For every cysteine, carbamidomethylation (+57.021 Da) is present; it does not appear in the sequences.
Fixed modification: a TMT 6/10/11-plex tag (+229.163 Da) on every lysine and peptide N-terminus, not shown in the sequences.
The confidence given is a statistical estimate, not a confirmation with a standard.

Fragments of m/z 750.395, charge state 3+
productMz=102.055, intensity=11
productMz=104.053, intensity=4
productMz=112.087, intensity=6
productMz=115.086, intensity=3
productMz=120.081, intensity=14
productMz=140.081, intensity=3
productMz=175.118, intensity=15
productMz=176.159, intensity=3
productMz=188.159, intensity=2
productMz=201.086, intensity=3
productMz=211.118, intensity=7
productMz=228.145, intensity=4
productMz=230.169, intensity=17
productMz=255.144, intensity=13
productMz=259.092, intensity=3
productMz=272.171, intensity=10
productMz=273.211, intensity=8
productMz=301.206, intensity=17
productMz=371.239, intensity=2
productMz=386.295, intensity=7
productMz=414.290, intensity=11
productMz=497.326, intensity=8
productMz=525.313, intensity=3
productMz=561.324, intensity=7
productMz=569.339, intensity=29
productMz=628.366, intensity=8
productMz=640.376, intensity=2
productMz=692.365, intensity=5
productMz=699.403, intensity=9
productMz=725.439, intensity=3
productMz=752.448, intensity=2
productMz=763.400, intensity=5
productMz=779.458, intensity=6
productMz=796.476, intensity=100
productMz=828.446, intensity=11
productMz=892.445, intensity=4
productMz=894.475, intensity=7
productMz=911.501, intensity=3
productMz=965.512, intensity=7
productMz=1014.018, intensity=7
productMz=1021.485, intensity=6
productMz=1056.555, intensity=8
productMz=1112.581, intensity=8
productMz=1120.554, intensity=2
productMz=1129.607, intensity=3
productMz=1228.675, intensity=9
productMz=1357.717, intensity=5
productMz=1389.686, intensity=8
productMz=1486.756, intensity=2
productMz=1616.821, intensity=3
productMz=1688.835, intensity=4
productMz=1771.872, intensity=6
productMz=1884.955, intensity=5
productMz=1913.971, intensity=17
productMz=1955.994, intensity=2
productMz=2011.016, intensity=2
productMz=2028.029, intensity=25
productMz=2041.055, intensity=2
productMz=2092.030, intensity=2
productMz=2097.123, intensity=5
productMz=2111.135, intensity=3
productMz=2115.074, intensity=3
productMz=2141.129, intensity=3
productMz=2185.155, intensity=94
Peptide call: ALM(+15.99)MAEEVFADARPTVPR
Posterior probability: 98%
Other contenders: none found
Mods: oxidation on M3
Elemental formula: C95[13C]4H162N25[15N]O29S2
Theoretical neutral mass: 2248.1547 Da
Cleavages seen: 15 of 17
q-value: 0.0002
From protein: VWFA domain-containing protein (NEMVEDRAFT_v1g94121, A7RUS5)
Residues: 100-117
Taxon: Nematostella vectensis
Order not shown by the fragments: F9-A10, P14-T15
Interpreted peaks: 175.118 = y(1) | 272.171 = y(2) | 371.239 = y(3) | 569.339 = y(5) | 725.439 = y(6) | 796.476 = y(7) | 911.501 = y(8) | 1129.607 = y(10) | 1228.675 = y(11) | 1357.717 = y(12) | 1486.756 = y(13) | 1688.835 = y(15) | 301.206 = b(1) | 414.290 = b(2) | 561.324 = b(3) | 692.365 = b(4) | 763.400 = b(5) | 892.445 = b(6) | 1021.485 = b(7) | 1120.554 = b(8) | 255.144 = y(2)-NH3 | 894.475 = y(8)-NH3 | 965.512 = y(9)-NH3 | 1112.581 = y(10)-NH3 | 1771.872 = y(16)-CH4SO | 1884.955 = y(17)-CH4SO | 497.326 = b(3)-CH4SO | 628.366 = b(4)-CH4SO | 699.403 = b(5)-CH4SO | 828.446 = b(6)-CH4SO | 1056.555 = b(8)-CH4SO | 1389.686 = b(11)-CH4SO | 1616.821 = b(13)-CH4SO | 273.211 = a(1) | 386.295 = a(2) | 201.086 = internal AE | 228.145 = internal AR | 259.092 = internal EE | 102.055 = imm. E | 104.053 = imm. M | 112.087 = imm. R-NH3 | 120.081 = imm. F | 230.169 = tag ion

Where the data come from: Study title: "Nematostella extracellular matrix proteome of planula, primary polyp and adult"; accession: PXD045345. Sample source (organism): Nematostella vectensis. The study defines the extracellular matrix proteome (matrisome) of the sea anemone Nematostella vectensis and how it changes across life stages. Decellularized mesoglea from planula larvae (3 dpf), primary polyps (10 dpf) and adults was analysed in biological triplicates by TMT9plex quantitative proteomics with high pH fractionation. Recorded for this sample: material: decellularized mesoglea (extracellular matrix). The protease used was trypsin. Instrument = Q Exactive.